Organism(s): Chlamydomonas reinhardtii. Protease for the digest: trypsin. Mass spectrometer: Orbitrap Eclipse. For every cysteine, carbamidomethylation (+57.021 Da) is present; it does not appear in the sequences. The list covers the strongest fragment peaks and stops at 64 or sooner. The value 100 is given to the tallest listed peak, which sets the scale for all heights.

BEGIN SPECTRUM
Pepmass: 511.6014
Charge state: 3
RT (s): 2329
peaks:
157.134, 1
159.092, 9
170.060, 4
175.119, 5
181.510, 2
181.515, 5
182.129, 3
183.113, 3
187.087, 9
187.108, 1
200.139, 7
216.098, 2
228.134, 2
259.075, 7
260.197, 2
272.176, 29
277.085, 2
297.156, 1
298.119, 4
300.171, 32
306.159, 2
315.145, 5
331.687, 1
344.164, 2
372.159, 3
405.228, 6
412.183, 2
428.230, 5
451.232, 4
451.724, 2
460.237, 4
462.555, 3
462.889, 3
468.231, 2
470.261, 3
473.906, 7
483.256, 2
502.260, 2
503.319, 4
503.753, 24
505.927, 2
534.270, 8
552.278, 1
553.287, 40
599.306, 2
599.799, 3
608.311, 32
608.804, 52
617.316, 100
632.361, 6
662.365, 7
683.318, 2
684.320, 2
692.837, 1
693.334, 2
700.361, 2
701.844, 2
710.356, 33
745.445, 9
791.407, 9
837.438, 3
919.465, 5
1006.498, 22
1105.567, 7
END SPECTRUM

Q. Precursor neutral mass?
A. The calculation (m/z − 1.00728) × 3 returns 1531.782 Da.

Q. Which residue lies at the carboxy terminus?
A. The residue is arginine (R).

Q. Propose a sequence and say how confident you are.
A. LWQVSQEKEVMR
Estimated confidence: almost certain
Other contenders: -

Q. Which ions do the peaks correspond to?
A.
- Imm-W, 159.092
- y1, 175.119
- VS internal, 187.108
- QV-28 internal, 200.139
- SQ internal, 216.098
- QV internal, 228.134
- a2, 272.176
- b2, 300.171
- y2, 306.159
- WQ internal, 315.145
- y5^2, 331.687
- y3, 405.228
- b3, 428.230
- y7-18^2, 451.232
- y7-17^2, 451.724
- y7^2, 460.237
- y11^3, 473.906
- y8^2, 503.753
- precursor-17^3, 505.927
- y4, 534.270
- y9^2, 553.287
- y10-18^2, 608.311
- y10-17^2, 608.804
- y10^2, 617.316
- y5, 662.365
- y11-17^2, 701.844
- y11^2, 710.356
- y6, 791.407
- y7, 919.465
- y8, 1006.498
- y9, 1105.567